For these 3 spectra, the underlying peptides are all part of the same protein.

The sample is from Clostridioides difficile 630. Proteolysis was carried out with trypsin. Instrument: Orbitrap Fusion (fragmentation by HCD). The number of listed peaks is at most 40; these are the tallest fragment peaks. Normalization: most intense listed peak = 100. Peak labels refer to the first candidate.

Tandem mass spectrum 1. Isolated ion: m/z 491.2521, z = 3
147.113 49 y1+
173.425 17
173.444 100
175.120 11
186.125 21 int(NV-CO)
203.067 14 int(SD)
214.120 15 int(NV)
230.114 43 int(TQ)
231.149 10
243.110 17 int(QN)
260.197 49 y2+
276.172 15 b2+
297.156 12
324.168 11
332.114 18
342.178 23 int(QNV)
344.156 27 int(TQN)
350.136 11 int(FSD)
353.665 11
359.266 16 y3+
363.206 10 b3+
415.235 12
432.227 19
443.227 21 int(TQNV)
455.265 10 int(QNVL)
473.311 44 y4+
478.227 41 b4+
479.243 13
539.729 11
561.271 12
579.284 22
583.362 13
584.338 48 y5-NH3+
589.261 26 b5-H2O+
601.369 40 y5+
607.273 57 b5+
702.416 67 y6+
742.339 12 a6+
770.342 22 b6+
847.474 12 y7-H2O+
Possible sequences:
1) KFSDEYTQNVLK, near certain

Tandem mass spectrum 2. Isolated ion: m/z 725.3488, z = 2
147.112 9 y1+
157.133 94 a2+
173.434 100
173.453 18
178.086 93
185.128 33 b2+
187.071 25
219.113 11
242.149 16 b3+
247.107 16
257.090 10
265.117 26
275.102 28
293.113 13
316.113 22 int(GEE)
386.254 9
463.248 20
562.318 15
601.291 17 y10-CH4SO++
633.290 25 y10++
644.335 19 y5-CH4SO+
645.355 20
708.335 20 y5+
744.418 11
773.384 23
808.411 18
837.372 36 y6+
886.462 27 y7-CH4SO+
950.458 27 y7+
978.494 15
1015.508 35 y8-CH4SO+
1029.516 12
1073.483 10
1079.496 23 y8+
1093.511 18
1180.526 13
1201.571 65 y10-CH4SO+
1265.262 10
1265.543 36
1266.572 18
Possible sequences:
1) AIGEELEEEM[Oxidation]RK, near certain

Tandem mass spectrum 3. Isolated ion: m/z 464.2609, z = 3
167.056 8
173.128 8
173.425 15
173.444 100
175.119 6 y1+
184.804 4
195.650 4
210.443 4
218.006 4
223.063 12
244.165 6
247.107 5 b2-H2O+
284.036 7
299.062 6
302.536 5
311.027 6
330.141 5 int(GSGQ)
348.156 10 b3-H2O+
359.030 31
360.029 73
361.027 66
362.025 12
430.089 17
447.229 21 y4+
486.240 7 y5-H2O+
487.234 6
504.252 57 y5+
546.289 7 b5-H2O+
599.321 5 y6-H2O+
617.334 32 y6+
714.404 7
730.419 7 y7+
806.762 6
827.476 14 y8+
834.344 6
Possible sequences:
1) YTTVVPILGSGQR, near certain

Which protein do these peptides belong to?
Global transcriptional regulator CodY (codY, Q18BE1).

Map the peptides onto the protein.
KFSDEYTQNVLK (73-84), YTTVVPILGSGQR (111-123), AIGEELEEEMRK (158-169).

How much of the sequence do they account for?
37 of 261 residues, which is 14%.